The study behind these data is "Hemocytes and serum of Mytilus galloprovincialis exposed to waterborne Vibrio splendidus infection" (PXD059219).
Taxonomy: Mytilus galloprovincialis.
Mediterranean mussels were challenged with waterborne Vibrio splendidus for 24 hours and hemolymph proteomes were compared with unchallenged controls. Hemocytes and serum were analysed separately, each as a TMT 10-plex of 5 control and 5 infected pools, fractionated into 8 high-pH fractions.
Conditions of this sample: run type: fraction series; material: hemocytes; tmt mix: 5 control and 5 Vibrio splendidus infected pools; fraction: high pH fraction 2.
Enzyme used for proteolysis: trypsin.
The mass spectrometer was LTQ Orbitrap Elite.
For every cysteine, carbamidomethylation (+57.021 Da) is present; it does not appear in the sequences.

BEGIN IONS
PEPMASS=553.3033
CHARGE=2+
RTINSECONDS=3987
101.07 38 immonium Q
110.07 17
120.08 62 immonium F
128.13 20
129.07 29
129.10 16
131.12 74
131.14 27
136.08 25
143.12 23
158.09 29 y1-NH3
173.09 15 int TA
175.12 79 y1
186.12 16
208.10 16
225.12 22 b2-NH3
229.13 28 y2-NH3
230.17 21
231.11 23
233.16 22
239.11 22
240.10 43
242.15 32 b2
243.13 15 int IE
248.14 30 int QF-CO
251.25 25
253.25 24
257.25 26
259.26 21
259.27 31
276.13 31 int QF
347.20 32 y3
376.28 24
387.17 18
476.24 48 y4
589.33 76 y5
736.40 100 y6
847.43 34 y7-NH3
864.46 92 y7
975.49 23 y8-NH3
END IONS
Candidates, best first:
1. IQQFIETAR	99%
Mods: none; Elemental formula: C49H80N14O15; Theoretical neutral mass: 1104.5928 Da; Error: -0.6 ppm; Species: Mytilus galloprovincialis; Residues whose order the peaks leave open: I1-Q2, T7-A8